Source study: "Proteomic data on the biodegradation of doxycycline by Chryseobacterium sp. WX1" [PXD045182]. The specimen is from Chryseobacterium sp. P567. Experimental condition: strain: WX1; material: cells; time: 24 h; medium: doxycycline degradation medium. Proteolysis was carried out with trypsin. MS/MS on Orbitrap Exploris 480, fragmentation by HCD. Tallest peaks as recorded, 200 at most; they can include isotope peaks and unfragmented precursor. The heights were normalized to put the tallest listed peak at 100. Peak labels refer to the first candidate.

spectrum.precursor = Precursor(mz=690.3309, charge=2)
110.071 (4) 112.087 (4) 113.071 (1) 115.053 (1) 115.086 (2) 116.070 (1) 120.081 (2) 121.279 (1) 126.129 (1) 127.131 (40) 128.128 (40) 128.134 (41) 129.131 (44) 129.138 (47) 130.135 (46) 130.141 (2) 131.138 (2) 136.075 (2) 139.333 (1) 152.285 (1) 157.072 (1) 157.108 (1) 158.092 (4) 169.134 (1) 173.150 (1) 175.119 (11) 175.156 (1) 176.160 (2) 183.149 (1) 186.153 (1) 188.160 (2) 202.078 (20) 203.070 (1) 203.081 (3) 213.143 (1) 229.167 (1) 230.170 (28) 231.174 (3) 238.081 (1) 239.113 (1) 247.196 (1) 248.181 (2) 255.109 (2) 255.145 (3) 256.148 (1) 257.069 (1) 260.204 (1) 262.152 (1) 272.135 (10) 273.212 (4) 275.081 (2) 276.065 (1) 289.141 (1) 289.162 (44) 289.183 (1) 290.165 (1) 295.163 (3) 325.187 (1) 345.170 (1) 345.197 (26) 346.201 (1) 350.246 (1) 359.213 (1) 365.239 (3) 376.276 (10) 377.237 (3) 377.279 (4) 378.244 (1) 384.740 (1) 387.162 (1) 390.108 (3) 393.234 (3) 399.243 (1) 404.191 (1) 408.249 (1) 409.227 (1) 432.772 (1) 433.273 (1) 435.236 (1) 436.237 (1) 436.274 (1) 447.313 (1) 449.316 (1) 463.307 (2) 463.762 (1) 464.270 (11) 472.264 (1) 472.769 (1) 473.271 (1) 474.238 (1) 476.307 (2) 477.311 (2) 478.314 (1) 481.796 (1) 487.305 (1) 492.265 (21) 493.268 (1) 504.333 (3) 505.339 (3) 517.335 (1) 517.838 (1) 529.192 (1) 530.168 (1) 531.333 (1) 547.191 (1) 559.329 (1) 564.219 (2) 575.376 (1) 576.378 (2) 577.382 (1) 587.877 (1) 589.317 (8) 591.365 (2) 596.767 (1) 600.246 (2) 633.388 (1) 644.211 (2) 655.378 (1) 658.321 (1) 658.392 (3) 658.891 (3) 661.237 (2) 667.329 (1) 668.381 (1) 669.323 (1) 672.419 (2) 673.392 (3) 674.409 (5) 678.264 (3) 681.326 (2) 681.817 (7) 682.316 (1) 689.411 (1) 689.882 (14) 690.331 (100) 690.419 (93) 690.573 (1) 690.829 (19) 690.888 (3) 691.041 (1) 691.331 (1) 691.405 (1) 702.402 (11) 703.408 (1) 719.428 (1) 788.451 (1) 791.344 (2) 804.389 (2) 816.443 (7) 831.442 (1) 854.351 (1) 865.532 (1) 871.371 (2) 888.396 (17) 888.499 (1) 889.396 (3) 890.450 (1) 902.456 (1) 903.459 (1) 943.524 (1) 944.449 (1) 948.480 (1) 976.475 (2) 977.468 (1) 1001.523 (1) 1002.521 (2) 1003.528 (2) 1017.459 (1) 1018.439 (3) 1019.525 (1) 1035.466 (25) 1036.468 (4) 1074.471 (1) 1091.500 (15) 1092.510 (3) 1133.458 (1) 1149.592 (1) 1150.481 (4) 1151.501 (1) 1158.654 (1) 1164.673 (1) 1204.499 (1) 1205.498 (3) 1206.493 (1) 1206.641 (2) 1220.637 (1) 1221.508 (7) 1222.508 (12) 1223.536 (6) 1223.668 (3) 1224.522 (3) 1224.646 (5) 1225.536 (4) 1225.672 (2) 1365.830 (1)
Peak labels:
- imm(R-NH3), 112.087
- imm(F), 120.081
- reporter, 126.129
- reporter, 127.131
- reporter, 128.128
- reporter, 128.134
- reporter, 129.131
- reporter, 129.138
- reporter, 130.135
- reporter, 130.141
- reporter, 131.138
- y1-H2O, 157.108
- y1-NH3, 158.092
- y1, 175.119
- intact tag, 230.170
- intact tag isotope, 231.174
- y2-NH3, 272.135
- NC[+57.0215] internal, 275.081
- C[+57.0215]D internal, 276.065
- y2, 289.162
- y2 isotope, 290.165
- PIN internal, 325.187
- b1, 345.197
- b1 isotope, 346.201
- y3-NH3, 387.162
- NC[+57.0215]D internal, 390.108
- y3, 404.191
- a2, 464.270
- b2, 492.265
- b2 isotope, 493.268
- y4-NH3, 547.191
- y4, 564.219
- b3, 589.317
- PINC[+57.0215]D internal, 600.246
- y5-NH3, 661.237
- a4, 674.409
- y5, 678.264
- p-H2O++, 681.326
- p-NH3++, 681.817
- p-NH3++ isotope, 682.316
- p++, 690.331
- p++ isotope, 690.829
- p++ 2nd isotope, 691.331
- b4, 702.402
- b4 isotope, 703.408
- a5, 788.451
- y6, 791.344
- b5, 816.443
- y7-NH3, 871.371
- y7, 888.396
- y7 isotope, 889.396
- a6, 948.480
- b6, 976.475
- y8-H2O, 1017.459
- y8-NH3, 1018.439
- y8, 1035.466
- y8 isotope, 1036.468
- b7-NH3, 1074.471
- b7, 1091.500
- b7 isotope, 1092.510
Best candidate: [+229.1629]-DFPINC[+57.0215]DNR (prob. 99%)
Error: -2.2 ppm; Intensity explained: 66%; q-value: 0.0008; From protein: Uncharacterized protein (EU348_07125, A0A411DKT2); Protein positions: 328-336; Residues whose order the peaks leave open: none